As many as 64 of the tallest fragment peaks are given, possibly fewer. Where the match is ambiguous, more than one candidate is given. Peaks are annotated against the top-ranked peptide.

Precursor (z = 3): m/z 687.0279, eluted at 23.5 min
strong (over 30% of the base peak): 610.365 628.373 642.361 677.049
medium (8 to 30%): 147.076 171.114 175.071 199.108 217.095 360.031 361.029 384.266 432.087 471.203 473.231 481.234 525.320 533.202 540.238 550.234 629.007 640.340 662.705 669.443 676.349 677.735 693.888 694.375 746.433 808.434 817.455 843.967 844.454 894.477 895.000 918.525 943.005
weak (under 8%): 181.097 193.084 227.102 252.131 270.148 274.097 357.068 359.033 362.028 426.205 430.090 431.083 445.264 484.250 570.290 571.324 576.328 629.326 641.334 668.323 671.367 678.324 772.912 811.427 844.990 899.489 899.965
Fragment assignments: 193.084 -> y2 +SS | 576.328 -> y6 | 746.433 -> y8 +GL | 918.525 -> y10 +TA | 693.888 -> y14^2 | 772.912 -> y16^2 +GT | 808.434 -> y17^2 +A | 843.967 -> y18^2 +A | 894.477 -> y19^2 +T | 943.005 -> y20^2 +P | 629.007 -> y20^3 | 175.071 -> b2 +SS | 426.205 -> b5-18 | 147.076 -> a2
Peptide: SSPTAAGTPNKETAGLKVGVSS - 90%
PTMs: none; Calculated mass: 2058.0593 Da; Precursor mass error: +1.2 ppm; Explained intensity: 19%; From protein: Caldesmon (CALD1, Q05682); Neutral mass: 2058.062 Da

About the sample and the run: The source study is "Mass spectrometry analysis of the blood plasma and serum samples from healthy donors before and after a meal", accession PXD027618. The sample was prepared from Homo sapiens. The sample: material: blood serum; clinical group: healthy; extract: endogenous peptides (below 10 kDa ultrafiltrate, C18 desalted). The samples were not digested with a protease. Acquisition was done on Q Exactive HF.